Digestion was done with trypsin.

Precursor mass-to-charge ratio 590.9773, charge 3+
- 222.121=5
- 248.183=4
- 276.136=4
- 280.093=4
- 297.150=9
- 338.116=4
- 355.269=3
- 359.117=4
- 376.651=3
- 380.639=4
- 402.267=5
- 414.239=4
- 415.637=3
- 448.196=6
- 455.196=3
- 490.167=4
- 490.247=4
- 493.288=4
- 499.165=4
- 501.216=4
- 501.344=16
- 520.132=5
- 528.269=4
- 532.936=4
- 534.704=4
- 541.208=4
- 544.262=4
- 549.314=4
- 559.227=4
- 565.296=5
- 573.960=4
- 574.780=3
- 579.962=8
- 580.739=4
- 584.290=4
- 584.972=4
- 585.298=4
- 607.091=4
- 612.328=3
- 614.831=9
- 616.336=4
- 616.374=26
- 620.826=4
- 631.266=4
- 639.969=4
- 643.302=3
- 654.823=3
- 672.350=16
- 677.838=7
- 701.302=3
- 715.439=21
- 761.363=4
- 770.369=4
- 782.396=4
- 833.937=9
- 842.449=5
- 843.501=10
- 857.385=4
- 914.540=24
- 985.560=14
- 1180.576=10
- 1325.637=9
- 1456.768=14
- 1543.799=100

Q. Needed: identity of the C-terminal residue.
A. Arginine, symbol R.

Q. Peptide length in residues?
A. The peptide has 16 residues.

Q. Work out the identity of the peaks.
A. y4+ (501.344), y5+ +D (616.374), y6+ +V (715.439), y7+ +Q (843.501), y8+ +A (914.540), y9+ +A (985.560), y9++ (493.288), y11++ +DQ (614.831), y12++ +D (672.350), y13+ +I (1456.768), y14+ +S (1543.799), b8+ (857.385), b3-H2O+ (297.150), precursor-H2O+++ (584.972), precursor-NH3+++ (585.298), internal DDQ (359.117)

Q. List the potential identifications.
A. NLSIDDQAAQVDVVKR
ID confidence: near certain, 99%

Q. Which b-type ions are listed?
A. b8.

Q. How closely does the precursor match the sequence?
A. The calculated value is m/z 590.9830, and the resulting error is -9.6 ppm.

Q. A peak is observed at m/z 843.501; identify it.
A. Ion y7+ is the peak at m/z 843.501: the last 7 residues (QVDVVKR), charge 1+.